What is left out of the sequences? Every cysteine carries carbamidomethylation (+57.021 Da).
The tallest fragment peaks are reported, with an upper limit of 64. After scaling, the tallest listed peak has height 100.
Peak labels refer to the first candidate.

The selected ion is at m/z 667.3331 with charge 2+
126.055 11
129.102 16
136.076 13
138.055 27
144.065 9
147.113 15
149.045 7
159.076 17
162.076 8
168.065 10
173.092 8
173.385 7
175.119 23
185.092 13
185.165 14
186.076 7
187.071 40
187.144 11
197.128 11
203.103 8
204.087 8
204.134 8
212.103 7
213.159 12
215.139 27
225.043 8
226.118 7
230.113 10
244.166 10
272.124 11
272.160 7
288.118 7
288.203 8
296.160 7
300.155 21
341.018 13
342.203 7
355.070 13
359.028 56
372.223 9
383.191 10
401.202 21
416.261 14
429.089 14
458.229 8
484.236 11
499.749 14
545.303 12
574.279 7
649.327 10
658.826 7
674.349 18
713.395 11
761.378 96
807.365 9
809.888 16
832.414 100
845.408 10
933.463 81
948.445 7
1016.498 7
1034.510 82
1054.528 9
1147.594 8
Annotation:
159.076 a2
173.092 TA internal
175.119 y1
185.092 TT-H2O internal
187.071 b2
187.144 IT-CO internal
197.128 IT-H2O internal
203.103 TT internal
215.139 IT internal
272.160 a3
288.118 ASE internal
288.203 y2
300.155 b3
383.191 b4-H2O
401.202 b4
416.261 y3
458.229 y8-H2O++
484.236 b5-H2O
545.303 y4
674.349 y5
761.378 y6
832.414 y7
933.463 y8
1016.498 y9-H2O
1034.510 y9
1147.594 y10
Sequence: GEITTASEEQIR
Chance of being right: 99%
Runners-up: n/a
Modified residues: none
Monoisotopic mass: 1332.6521 Da
Precursor error: -0.4 ppm
Share of listed intensity explained: 60%
Bonds covered: 10 of 11
Observed mass: 1332.652 Da
Order taken from the database: G1-E2

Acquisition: Experimental condition: organism: human gut microbiota; material: fecal microbes (stool). Enzymatic digestion was performed using trypsin. Mass spectrometer: Orbitrap Fusion. Fragmentation method: HCD.